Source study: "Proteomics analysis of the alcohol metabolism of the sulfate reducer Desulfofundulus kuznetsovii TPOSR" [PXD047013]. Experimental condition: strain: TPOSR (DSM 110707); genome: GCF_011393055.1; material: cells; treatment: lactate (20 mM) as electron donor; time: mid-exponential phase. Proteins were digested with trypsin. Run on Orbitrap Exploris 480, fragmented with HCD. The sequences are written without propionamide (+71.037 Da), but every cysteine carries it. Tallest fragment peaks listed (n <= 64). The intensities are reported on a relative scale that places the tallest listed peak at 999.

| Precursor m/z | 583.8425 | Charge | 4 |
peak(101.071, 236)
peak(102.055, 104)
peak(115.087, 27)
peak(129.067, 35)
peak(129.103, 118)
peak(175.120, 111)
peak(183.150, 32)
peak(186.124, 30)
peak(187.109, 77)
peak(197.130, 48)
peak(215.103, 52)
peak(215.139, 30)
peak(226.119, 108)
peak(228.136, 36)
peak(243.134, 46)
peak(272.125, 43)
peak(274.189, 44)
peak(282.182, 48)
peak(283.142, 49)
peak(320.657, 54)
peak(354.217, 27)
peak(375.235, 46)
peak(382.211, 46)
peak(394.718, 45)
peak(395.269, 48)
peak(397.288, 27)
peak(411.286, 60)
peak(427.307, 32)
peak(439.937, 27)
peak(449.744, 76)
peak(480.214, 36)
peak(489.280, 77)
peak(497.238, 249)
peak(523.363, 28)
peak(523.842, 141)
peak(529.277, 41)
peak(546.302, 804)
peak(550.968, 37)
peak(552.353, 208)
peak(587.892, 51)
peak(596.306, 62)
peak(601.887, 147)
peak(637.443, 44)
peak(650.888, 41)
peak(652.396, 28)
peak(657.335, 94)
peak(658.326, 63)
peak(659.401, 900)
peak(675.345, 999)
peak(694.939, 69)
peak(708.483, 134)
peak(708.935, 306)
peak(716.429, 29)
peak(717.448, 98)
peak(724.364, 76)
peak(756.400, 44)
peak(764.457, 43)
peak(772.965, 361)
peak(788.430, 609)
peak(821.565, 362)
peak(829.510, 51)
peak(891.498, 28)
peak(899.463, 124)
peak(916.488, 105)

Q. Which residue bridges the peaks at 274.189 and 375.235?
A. The peaks are 101.046 apart, matching threonine (T) with residue mass 101.048.

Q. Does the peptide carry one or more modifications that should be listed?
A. No modification to report.

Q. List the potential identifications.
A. IGKKPIALPQGVDVQIEGNTVR
Match confidence: almost certain, 99%
Competing matches: nothing close

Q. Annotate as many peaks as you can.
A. y1 at 175.120 | y2 at 274.189 | y3 at 375.235 | y4 at 489.280 | y5 at 546.302 | y6 at 675.345 | y7 at 788.430 | y7^2 at 394.718 | y8 at 916.488 | y14^2 at 756.400 | b4 at 427.307 | b6 at 637.443 | b7 at 708.483 | b8 at 821.565 | b8^2 at 411.286 | b10^2 at 523.842 | b11^2 at 552.353 | b12^2 at 601.887 | b13^2 at 659.401 | b13^3 at 439.937 | b14^2 at 708.935 | b15^2 at 772.965 | b16^2 at 829.510 | y5-NH3 at 529.277 | y6-H2O at 657.335 | y8-NH3 at 899.463 | y8-H2O^2 at 449.744 | b3-NH3 at 282.182 | b13-NH3^2 at 650.888 | b15-NH3^2 at 764.457 | int(GK) at 186.124 | int(VD-CO) at 187.109 | int(VD) at 215.103 | int(IE-CO) at 215.139 | int(PQ) at 226.119 | int(VQ) at 228.136 | int(IE) at 243.134 | int(GVD) at 272.125 | int(PQG) at 283.142 | int(PQGV) at 382.211 | int(PIAL) at 395.269 | int(PQGVD) at 497.238 | int(PQGVDV) at 596.306 | Imm-Q at 101.071 | Imm-E at 102.055

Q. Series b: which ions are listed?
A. b4, b6, b7, b8, b10, b11, b12, b13, b14, b15 and b16.

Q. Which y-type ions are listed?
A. y1, y2, y3, y4, y5, y6, y7, y8 and y14.